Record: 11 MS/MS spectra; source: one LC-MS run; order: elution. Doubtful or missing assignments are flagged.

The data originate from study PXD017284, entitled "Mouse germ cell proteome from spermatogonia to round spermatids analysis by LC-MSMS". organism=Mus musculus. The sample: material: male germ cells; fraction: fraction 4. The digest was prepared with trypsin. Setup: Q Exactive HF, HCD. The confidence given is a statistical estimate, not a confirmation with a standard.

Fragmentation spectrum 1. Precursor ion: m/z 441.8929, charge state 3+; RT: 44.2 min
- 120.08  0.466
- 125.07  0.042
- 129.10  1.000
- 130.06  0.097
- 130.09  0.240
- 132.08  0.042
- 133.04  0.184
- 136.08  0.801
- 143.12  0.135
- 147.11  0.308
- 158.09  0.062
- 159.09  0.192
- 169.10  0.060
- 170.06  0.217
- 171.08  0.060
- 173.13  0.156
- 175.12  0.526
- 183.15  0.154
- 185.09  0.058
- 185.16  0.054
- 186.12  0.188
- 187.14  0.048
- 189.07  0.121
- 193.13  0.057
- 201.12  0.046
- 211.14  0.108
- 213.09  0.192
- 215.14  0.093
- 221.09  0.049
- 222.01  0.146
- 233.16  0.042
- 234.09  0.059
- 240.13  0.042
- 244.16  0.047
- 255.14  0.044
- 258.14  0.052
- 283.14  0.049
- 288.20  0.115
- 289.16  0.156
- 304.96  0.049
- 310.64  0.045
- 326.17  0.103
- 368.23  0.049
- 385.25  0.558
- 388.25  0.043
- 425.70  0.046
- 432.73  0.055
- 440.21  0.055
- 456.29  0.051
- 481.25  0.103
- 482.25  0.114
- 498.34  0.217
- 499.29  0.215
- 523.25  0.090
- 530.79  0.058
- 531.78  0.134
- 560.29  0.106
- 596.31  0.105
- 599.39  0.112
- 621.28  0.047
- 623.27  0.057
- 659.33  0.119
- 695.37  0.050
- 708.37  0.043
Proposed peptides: no confident match

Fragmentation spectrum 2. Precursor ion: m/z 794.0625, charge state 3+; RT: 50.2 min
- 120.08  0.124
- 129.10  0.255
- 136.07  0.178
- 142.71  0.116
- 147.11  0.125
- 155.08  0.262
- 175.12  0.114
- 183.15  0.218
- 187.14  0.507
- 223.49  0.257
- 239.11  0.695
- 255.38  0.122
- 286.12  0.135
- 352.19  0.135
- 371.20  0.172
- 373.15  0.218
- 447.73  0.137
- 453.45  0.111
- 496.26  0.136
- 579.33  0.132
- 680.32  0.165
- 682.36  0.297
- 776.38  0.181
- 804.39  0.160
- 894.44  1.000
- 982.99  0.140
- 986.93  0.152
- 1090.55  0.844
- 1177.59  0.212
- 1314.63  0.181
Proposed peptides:
1) LPGMSPANPSLHSPVPDVSHSPR picked at isotope +1, probability 0.90
Cleavages seen: 7 of 22 | Taxon: Mus musculus | Order not fixed by the main ion series: L1-L11, P14-V15, P16-D17, V18-S19, H20-P22
Explained peaks: 155.08 internal-PG, 175.12 y1, 183.15 a2, 286.12 internal-PGM, 373.15 internal-PGMS, 447.73 y8^2, 496.26 y4, 682.36 y6, 894.44 y8, 1090.55 y10, 1177.59 y11, 1314.63 y12

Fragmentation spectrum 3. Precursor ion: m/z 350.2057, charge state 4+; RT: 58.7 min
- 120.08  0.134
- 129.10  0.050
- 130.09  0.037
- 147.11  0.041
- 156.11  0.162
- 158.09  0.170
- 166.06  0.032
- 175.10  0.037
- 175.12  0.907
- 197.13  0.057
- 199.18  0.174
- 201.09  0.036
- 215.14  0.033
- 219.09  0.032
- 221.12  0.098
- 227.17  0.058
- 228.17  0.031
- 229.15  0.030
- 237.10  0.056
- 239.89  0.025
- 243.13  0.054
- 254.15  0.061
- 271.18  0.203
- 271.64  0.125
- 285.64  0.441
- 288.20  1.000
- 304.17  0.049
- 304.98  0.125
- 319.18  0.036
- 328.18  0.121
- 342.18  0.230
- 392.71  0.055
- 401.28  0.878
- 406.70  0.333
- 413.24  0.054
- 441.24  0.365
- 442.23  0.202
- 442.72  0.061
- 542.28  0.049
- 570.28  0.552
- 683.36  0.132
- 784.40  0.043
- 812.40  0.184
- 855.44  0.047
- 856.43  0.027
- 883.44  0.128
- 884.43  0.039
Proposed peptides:
1) RFHELEAIILR picked at isotope +1, probability 0.99
Cleavages seen: 9 of 10 | Taxon: Mus musculus | Order not fixed by the main ion series: R1-F2
Explained peaks: 120.08 immonium F, 158.09 y1-NH3, 175.12 y1, 199.18 internal-II-CO, 201.09 internal-EA, 215.14 internal-EL-CO, 221.12 b3^2, 227.17 internal-II, 243.13 internal-EL, 271.18 y2-NH3, 285.64 b4^2, 288.20 y2, 304.17 b2, 342.18 b5^2, 401.28 y3, 406.70 b6^2, 413.24 a3, 441.24 b3, 442.23 b7^2, 542.28 a4, 570.28 b4, 683.36 b5, 784.40 a6, 812.40 b6, 855.44 a7, 883.44 b7

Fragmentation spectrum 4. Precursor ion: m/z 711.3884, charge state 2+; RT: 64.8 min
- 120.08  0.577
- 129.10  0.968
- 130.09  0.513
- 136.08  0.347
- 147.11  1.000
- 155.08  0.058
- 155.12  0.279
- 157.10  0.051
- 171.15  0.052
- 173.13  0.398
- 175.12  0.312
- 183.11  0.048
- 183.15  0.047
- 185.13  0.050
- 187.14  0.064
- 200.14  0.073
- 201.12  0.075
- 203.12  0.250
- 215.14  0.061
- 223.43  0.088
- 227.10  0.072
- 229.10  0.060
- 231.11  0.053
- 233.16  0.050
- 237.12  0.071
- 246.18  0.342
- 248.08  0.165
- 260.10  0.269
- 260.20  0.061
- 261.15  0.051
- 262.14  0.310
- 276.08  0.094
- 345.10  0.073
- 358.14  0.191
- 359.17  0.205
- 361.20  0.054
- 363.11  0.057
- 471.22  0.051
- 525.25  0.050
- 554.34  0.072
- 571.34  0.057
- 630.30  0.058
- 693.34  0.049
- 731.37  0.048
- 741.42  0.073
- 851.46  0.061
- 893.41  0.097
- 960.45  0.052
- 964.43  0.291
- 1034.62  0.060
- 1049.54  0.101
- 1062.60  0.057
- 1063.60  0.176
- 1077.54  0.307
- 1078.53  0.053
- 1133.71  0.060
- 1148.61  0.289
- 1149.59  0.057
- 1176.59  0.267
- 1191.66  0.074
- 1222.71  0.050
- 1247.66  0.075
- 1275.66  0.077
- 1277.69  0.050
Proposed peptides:
1) VMQVLNADAIVVK with a sodium ion in place of a proton (+21.982 Da) (unlocalised), probability 0.90
Taxon: Mus musculus
Explained peaks: 129.10 y1-H2O, 130.09 y1-NH3, 147.11 y1, 203.12 a2, 231.11 b2, 246.18 y2, 359.17 b3, 851.46 y8, 893.41 b8, 1049.54 a10, 1063.60 y10, 1077.54 b10, 1148.61 a11, 1176.59 b11, 1191.66 y11, 1275.66 b12

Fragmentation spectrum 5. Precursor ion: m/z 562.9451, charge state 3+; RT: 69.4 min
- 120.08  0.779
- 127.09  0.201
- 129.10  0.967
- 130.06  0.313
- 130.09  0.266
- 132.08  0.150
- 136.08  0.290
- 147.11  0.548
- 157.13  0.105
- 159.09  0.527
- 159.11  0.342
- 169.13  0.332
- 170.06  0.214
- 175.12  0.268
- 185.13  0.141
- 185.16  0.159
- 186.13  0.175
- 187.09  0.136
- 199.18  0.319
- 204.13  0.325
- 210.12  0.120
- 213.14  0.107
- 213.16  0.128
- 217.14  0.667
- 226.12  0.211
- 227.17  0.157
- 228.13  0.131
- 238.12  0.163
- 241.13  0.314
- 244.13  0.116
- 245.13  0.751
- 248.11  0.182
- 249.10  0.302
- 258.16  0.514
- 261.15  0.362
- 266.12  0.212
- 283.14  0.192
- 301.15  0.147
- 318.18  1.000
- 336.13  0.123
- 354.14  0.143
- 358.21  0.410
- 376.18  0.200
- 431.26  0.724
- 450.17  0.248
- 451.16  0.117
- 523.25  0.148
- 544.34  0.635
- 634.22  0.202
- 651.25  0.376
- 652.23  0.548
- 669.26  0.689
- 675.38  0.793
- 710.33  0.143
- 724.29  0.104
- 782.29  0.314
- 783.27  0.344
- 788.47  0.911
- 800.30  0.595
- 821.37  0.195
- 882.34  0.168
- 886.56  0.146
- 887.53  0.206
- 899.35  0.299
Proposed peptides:
1) QHSN(+0.98)SNMVIMLIGNK, probability 0.60
2) QHSNSN(+0.98)MVIMLIGNK, probability 0.35
Taxon: Mus musculus
Explained peaks (top candidate): 129.10 y1-H2O, 130.09 y1-NH3, 147.11 y1, 185.16 internal-VI-CO, 199.18 internal-LI-CO, 213.16 internal-VI, 217.14 internal-IM-CO, 227.17 internal-LI, 244.13 y2-NH3, 245.13 internal-IM, 248.11 b2-H2O, 249.10 b2-NH3, 261.15 y2, 266.12 b2, 301.15 y3-NH3, 318.18 y3, 336.13 b3-NH3, 358.21 internal-IML, 431.26 y4, 450.17 b4-H2O, 451.16 b4-NH3, 544.34 y5, 651.25 b6-H2O, 652.23 b6-NH3, 669.26 b6, 675.38 y6, 782.29 b7-H2O, 783.27 b7-NH3, 788.47 y7, 800.30 b7, 882.34 b8-NH3, 887.53 y8

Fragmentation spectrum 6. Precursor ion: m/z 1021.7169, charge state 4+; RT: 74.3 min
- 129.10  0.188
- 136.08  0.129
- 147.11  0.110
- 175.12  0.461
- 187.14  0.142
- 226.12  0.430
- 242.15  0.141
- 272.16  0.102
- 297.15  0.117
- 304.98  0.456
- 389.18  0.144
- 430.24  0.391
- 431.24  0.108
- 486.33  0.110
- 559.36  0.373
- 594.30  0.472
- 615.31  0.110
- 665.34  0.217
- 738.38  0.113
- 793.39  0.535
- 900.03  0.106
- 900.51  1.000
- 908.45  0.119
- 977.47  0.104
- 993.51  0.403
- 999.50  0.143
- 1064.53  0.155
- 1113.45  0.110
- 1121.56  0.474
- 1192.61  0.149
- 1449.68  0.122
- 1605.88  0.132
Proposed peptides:
1) MQHHMQQMQQGNMGQMGQLPQALGAEAGASLQAYQQR picked at isotope +1, probability 0.80
Explained peaks: 136.08 immonium Y, 175.12 y1, 226.12 internal-PQ, 242.15 internal-QL, 272.16 internal-ASL, 297.15 internal-PQA, 431.24 y3, 594.30 y4, 665.34 y5, 793.39 y6, 993.51 y8, 1064.53 y9, 1121.56 y10, 1192.61 y11, 1449.68 y14

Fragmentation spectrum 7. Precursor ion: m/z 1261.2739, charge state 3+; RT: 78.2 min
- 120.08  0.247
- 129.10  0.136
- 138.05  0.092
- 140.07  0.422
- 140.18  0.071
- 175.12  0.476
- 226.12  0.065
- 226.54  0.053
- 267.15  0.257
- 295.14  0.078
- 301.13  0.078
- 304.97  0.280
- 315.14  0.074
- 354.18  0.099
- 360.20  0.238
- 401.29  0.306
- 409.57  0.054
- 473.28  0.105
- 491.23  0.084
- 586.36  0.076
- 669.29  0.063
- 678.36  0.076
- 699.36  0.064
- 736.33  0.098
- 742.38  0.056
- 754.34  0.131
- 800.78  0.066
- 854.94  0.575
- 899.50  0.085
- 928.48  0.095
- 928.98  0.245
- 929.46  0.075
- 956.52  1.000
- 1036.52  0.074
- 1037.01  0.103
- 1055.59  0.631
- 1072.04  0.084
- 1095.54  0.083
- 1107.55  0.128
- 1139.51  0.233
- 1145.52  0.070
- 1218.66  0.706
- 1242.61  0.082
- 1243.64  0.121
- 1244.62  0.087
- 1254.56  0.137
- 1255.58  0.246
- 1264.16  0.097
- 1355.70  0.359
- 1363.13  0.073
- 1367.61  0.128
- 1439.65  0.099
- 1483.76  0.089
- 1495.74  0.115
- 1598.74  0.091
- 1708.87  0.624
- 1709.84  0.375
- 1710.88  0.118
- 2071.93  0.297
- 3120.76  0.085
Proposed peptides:
1) FFSDKETFHDIAQAASEFPGAQHYVGGNAALIGQR picked at isotope +2, probability 0.99
Cleavages seen: 20 of 34 | Taxon: Mus musculus | Order not fixed by the main ion series: S3-E6, T7-H9, A12-Q13, S16-E17, P19-A21, G27-A30, G33-Q34
Explained peaks: 120.08 immonium F, 175.12 y1, 226.12 internal-PGA, 267.15 a2, 295.14 b2, 301.13 internal-HY, 354.18 a3, 360.20 y3, 473.28 y4, 491.23 internal-PGAQH, 586.36 y5, 678.36 y13^2, 736.33 b6-H2O, 742.38 y14^2, 754.34 b6, 854.94 y17^2, 899.50 y9, 928.48 y18^2, 928.98 y18^2+i, 956.52 y10, 1036.52 y20^2, 1055.59 y11, 1072.04 y21^2, 1107.55 y22^2, 1139.51 b9, 1218.66 y12, 1254.56 b10, 1355.70 y13, 1363.13 b24^2, 1367.61 b11, 1483.76 y14, 1708.87 y17, 2071.93 b18

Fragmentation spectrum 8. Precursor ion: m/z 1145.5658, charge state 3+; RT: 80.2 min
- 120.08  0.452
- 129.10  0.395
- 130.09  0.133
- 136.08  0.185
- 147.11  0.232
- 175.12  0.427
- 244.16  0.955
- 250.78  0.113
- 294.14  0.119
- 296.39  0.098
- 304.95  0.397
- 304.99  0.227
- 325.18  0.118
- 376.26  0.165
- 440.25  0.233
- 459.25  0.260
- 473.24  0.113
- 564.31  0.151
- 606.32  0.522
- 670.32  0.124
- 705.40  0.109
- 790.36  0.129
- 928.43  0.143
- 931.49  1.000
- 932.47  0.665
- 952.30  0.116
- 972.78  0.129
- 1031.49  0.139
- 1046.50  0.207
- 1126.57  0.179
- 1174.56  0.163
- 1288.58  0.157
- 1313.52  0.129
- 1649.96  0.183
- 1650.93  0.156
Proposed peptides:
1) AAVSASLSNMVLAPTLQSM(+15.99)QQNQDPEVFSQPK picked at isotope +2, probability 0.60
2) AAVSASLSNM(+15.99)VLAPTLQSMQQNQDPEVFSQPK picked at isotope +2, probability 0.25
Taxon: Mus musculus
Explained peaks (top candidate): 120.08 immonium F, 129.10 y1-H2O, 130.09 y1-NH3, 147.11 y1, 244.16 y2, 440.25 internal-PTLQ, 459.25 y4, 473.24 internal-PEVF, 606.32 y5, 705.40 y6, 931.49 y8, 1046.50 y9, 1174.56 y10

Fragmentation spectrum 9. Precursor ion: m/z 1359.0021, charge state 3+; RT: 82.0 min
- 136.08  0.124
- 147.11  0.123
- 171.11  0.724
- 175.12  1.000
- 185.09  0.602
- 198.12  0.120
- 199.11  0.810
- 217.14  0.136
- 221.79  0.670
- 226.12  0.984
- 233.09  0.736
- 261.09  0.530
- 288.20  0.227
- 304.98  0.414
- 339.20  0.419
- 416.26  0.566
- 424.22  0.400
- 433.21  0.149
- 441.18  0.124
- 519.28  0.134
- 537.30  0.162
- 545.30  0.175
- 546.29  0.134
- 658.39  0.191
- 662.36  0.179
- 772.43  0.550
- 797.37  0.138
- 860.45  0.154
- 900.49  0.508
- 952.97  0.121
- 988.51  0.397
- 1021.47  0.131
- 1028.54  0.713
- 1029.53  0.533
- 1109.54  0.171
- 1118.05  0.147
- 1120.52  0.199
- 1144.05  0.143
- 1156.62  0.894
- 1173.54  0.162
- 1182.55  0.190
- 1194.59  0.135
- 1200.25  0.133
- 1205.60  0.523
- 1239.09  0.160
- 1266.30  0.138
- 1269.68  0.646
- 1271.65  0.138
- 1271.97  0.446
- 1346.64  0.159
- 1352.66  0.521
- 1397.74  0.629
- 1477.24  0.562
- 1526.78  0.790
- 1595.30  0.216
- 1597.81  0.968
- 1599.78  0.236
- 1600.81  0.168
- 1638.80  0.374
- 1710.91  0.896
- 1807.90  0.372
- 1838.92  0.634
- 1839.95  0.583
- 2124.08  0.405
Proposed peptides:
1) EMPTPQLSHVSESVNNSIFHQIAEQLQQQNLEQLR picked at isotope +2, probability 0.99
Cleavages seen: 21 of 34 | Taxon: Mus musculus | Order not fixed by the main ion series: E1-M2, P3-T4, P5-L7, S11-F19, H20-Q21
Explained peaks: 171.11 internal-PT-CO, 175.12 y1, 198.12 internal-PQ-CO, 199.11 internal-PT, 226.12 internal-PQ, 233.09 a2, 261.09 b2, 288.20 y2, 339.20 internal-PQL, 416.26 y3, 424.22 internal-PTPQ, 441.18 b4-H2O, 537.30 internal-PTPQL, 545.30 y4, 658.39 y5, 662.36 internal-PQLSHV, 772.43 y6, 797.37 b7, 900.49 y7, 988.51 y16^2, 1021.47 b9, 1028.54 y8, 1156.62 y9, 1173.54 b21-NH3^2, 1269.68 y10, 1271.65 y33^3, 1352.66 prec-NH3^3, 1397.74 y11, 1477.24 y25^2, 1526.78 y12, 1595.30 y27^2, 1597.81 y13, 1638.80 y28^2, 1710.91 y14, 1807.90 y31^2

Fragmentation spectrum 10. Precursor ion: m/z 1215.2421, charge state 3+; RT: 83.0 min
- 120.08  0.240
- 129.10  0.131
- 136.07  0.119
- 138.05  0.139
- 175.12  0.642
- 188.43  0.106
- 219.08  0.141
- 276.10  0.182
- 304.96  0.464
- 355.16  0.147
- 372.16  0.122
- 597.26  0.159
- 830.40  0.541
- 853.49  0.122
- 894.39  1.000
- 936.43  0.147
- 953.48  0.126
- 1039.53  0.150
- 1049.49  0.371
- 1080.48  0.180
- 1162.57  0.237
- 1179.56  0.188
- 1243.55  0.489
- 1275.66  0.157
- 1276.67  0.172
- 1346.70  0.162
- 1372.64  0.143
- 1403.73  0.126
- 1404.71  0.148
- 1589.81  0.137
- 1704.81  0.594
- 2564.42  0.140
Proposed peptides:
1) YREDLMAGIIIAGWDPQEGGQVYSVPM(+15.99)GGMMVR picked at isotope +1, probability 0.40
2) YREDLMAGIIIAGWDPQEGGQVYSVPMGGM(+15.99)MVR picked at isotope +1, probability 0.35
3) YREDLMAGIIIAGWDPQEGGQVYSVPMGGMM(+15.99)VR picked at isotope +1, probability 0.10
Taxon: Mus musculus
Explained peaks (top candidate): 136.07 immonium Y, 175.12 y1, 355.16 internal-PQE, 597.26 internal-PQEGGQ, 830.40 y8-CH4SO, 894.39 y8, 936.43 b8, 1049.49 b9, 1080.48 y10, 1162.57 b10, 1179.56 y11-CH4SO, 1243.55 y11, 1275.66 b11, 1276.67 b11+i, 1346.70 b12, 1403.73 b13, 1589.81 b14, 1704.81 b15

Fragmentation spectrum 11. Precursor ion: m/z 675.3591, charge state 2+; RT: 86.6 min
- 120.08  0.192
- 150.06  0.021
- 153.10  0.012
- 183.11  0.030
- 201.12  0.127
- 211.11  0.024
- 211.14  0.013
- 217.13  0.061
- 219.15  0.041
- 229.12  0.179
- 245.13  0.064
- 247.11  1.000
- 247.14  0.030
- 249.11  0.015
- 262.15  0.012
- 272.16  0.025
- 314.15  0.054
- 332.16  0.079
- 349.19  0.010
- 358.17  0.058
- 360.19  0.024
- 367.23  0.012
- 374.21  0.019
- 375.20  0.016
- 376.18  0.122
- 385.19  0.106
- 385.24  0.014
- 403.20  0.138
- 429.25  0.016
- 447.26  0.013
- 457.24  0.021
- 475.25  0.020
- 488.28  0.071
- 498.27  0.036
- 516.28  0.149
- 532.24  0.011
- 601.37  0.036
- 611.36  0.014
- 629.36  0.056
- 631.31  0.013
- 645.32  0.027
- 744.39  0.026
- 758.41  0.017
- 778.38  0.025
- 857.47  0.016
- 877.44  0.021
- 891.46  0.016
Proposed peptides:
1) EVFVPFSALLPM, probability 0.99
Cleavages seen: 7 of 11 | Taxon: Mus musculus | Specificity: one end was not made by the enzyme | Order not fixed by the main ion series: E1-V2, P5-A8
Explained peaks: 120.08 immonium F, 150.06 y1, 201.12 a2, 211.11 b2-H2O, 211.14 internal-LP, 217.13 internal-PF-CO, 219.15 internal-VF-CO, 229.12 b2, 245.13 internal-PF, 247.11 y2, 247.14 internal-VF, 272.16 internal-SAL, 314.15 internal-PFS-H2O, 332.16 internal-PFS, 358.17 b3-H2O, 360.19 y3, 376.18 b3, 385.24 internal-SALL, 403.20 internal-PFSA, 447.26 a4, 457.24 b4-H2O, 475.25 b4, 516.28 internal-PFSAL, 629.36 internal-PFSALL, 877.44 b8